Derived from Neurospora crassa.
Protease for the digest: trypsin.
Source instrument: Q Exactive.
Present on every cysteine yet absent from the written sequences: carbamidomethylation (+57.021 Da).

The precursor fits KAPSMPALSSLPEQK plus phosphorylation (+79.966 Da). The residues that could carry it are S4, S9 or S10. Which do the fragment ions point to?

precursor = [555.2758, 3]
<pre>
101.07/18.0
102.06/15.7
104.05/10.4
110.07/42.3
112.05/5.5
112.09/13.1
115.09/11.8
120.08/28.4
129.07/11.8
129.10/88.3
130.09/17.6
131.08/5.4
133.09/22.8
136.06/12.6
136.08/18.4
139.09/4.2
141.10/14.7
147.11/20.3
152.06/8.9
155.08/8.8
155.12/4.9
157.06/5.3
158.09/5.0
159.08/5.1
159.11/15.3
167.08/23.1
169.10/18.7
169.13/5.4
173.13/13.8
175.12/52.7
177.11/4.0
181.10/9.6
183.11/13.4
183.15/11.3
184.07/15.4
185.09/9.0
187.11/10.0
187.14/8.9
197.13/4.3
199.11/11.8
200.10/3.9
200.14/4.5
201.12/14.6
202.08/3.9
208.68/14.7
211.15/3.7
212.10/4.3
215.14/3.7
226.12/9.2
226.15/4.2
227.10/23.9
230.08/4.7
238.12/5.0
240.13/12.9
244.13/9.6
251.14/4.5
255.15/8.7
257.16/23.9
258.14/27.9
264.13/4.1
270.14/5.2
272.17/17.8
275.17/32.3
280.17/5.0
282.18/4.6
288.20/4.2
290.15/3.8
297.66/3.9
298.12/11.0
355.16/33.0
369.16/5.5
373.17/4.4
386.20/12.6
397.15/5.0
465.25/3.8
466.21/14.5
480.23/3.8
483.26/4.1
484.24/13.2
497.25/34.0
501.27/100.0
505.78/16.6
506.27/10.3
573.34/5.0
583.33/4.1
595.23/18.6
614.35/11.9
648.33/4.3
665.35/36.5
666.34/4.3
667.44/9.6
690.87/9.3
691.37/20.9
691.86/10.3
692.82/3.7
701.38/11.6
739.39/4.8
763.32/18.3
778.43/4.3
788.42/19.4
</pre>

What is seen for b5 at 595.23, b7 at 763.32 and y7 at 788.42 fits S4 and does not fit S9. The ions b5 at 595.23, b7 at 763.32 and y7 at 788.42 fit S4 and not S10. The location is S4: KAPS(ph)MPALSSLPEQK.

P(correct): 0.99
Assignments: 101.07 (immonium Q), 102.06 (immonium E), 104.05 (immonium M), 129.10 (y1-H2O), 130.09 (y1-NH3), 147.11 (y1), 183.11 (b2-NH3), 200.14 (b2), 251.14 (y4++), 257.16 (y2-H2O), 258.14 (y2-NH3), 275.17 (y2), 280.17 (b3-NH3), 282.18 (int. PAL), 297.66 (b6-H3PO4++), 298.12 (b5++), 355.16 (int. PEQ), 386.20 (y3-H2O), 483.26 (y4-H2O), 484.24 (y4-NH3), 497.25 (b5-H3PO4), 501.27 (y4), 595.23 (b5), 614.35 (y5), 665.35 (b7-H3PO4), 701.38 (y6), 763.32 (b7), 778.43 (b8-H3PO4), 788.42 (y7)